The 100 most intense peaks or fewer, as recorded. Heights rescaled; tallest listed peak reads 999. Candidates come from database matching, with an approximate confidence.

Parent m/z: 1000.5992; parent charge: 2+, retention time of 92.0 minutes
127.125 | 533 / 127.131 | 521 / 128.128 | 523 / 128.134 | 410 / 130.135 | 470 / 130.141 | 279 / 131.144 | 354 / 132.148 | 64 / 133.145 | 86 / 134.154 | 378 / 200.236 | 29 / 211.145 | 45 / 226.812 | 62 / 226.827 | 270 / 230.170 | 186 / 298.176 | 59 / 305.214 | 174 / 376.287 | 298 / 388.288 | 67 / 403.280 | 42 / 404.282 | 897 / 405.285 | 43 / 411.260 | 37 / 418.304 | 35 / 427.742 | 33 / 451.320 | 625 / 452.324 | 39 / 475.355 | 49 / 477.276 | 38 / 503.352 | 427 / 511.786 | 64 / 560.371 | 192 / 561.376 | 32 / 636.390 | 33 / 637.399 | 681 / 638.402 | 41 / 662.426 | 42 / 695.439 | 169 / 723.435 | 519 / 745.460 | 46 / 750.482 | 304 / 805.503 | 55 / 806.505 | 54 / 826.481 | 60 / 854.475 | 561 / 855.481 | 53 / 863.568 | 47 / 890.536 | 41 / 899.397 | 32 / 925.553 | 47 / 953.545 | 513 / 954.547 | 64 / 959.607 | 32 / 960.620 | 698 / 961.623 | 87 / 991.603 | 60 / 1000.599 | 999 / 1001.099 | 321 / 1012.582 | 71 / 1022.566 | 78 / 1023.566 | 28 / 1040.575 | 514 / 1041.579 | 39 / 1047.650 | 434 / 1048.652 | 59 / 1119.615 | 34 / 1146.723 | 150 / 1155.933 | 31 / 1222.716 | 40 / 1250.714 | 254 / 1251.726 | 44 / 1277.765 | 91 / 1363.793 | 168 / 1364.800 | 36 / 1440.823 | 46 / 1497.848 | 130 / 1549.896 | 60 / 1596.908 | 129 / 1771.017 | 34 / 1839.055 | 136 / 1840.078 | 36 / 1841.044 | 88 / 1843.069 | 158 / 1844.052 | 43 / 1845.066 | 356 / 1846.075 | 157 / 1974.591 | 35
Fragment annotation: y1 at 451.320, y2 at 637.399, y3 at 750.482, y4 at 863.568, y5 at 960.620, y6 at 1047.650, y7 at 1146.723, y8 at 1277.765, y9 at 1440.823, y10 at 1497.848, y11 at 1596.908, b1 at 404.282, b2 at 503.352, b3 at 560.371, b4 at 723.435, b5 at 854.475, b6 at 953.545, b7 at 1040.575, b9 at 1250.714, b10 at 1363.793, b7-H2O at 1022.566, b8-H2O at 1119.615, a1 at 376.287, a2 at 475.355, a4 at 695.439, a5 at 826.481, a6 at 925.553, a7 at 1012.582, a9 at 1222.716, precursor++ at 1000.599, int(PL) at 211.145, int(SPL) at 298.176, int(SPLL) at 411.260, tag ion at 305.214, reporter at 127.125, reporter at 127.131, reporter at 128.128, reporter at 128.134, reporter at 130.135, reporter at 130.141, reporter at 131.144, reporter at 132.148, reporter at 133.145, reporter at 134.154, b1 M+1 at 405.285, y1 M+1 at 452.324, b3 M+1 at 561.376, y2 M+1 at 638.402, b5 M+1 at 855.481, b6 M+1 at 954.547, y5 M+1 at 961.623, precursor++ M+1 at 1001.099, b7-H2O M+1 at 1023.566, b7 M+1 at 1041.579, y6 M+1 at 1048.652, b9 M+1 at 1251.726, b10 M+1 at 1364.800
Rank 1: (tmtpro)-VVGYMVSPLLWK(tmtpro) [confident, 99%]
Chemical formula: C84[13C]14H156N16[15N]4O21S
Precursor error: +0.6 ppm
Backbone bonds with an ion: 11 of 11
Precursor neutral mass: 1999.184 Da
Residues whose order the peaks leave open: none

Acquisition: Proteins were proteolysed with trypsin. Instrument: Orbitrap Fusion Lumos.